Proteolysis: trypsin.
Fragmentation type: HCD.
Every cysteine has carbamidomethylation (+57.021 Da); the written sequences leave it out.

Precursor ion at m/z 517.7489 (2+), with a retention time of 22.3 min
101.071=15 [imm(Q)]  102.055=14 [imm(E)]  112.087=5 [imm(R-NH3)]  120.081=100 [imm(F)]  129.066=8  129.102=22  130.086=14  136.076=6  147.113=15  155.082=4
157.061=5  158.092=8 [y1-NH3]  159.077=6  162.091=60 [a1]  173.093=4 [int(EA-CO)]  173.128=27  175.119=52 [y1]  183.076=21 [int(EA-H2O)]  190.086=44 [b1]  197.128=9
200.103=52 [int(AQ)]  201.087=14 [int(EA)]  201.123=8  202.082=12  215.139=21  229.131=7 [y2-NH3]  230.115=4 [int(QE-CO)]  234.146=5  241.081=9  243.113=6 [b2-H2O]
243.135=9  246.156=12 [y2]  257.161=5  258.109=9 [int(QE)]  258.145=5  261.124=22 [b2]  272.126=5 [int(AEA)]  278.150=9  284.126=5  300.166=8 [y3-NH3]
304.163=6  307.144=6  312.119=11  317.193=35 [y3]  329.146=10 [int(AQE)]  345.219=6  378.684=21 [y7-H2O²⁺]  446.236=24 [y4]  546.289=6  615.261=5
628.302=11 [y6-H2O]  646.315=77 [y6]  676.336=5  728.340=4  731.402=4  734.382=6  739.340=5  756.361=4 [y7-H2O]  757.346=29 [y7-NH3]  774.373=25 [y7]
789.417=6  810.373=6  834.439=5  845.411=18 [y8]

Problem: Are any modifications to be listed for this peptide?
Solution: Yes, the peptide carries acetylation on the N-terminus.

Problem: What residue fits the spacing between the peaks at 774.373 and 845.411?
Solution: The gap equals 71.038 and corresponds to alanine (A), which has a residue mass of 71.037.

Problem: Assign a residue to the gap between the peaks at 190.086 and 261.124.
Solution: That is a gap of 71.038, so it matches alanine (A) (residue mass 71.037).

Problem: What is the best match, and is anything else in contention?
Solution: [Acetyl]-FAQEAEAAR
Posterior probability: 0.99
Other possibilities: none

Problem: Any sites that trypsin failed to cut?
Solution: It has none.

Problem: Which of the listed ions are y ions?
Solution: y1, y2, y3, y4, y6, y7 and y8.